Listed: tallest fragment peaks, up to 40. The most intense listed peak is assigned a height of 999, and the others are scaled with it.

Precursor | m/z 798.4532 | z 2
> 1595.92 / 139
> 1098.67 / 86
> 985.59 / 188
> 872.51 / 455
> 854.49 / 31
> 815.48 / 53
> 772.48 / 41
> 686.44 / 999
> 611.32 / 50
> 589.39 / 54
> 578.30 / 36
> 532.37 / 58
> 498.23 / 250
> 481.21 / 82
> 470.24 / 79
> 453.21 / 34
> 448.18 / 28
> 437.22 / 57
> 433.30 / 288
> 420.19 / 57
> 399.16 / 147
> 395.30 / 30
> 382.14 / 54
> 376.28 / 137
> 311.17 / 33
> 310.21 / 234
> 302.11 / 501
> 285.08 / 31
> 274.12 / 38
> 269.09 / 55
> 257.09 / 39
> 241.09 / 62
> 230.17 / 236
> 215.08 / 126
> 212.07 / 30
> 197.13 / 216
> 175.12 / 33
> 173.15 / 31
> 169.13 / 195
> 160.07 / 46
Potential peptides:
* (tmt)-FSTASTPEGLK(tmt): 60%
* anything else: 40%
Labelled peaks: 230.17 whole tag | 376.28 y1 | 772.48 y5

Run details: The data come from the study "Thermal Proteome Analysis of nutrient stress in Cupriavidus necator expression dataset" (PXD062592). Sample: Cupriavidus necator H16. Conditions of this sample: strain: H16; material: cells. The sample was digested using trypsin. The data come from Q Exactive. Charge deconvolution was applied to those fragments whose charge was readable.